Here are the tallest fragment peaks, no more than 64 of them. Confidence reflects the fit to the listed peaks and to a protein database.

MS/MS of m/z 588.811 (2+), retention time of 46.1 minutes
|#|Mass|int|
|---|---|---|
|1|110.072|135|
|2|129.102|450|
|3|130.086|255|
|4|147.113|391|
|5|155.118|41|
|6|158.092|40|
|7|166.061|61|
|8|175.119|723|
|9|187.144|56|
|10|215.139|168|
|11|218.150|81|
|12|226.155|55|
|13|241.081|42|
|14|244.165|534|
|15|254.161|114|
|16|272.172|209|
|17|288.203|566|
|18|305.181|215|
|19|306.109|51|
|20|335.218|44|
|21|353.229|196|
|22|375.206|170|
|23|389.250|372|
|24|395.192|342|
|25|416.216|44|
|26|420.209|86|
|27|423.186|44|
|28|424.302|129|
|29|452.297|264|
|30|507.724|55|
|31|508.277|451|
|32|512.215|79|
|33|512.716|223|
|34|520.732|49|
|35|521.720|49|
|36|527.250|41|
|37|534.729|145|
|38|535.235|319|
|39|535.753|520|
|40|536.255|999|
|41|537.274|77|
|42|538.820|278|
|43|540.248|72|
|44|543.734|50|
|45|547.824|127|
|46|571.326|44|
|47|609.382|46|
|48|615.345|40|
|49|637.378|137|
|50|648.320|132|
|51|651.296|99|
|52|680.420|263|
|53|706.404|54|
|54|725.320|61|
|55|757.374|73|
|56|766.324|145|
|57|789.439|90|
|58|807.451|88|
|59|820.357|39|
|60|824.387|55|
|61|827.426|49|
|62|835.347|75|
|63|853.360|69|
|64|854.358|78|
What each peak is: 175.119 is y1; 288.203 is y2; 389.250 is y3; 540.248 is y4; 725.320 is y6; 824.387 is y7; 254.161 is b2; 353.229 is b3; 452.297 is b4; 637.378 is b6; 158.092 is y1-NH3; 335.218 is b3-H2O; 424.302 is a4; 609.382 is a6
Top candidate: RPVVGQC(triox)TIR [85%]
Modifications: trioxidation on C7
Chemical formula: C47H85N17O16S
Theoretical neutral mass: 1175.6081 Da
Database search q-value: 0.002
Source protein: Dysferlin (Dysf, Q9ESD7)
Residues: 1424-1433
Organism: Mus musculus
Residues whose order the peaks leave open: R1-P2, G5-Q6

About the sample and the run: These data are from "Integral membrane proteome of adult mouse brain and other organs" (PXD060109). Sample organism: Mus musculus. Experimental condition: genotype: wild type; material: skeletal muscle; extract: integral membrane fraction (carbonate-extracted); time: adult. Proteins were proteolysed with trypsin.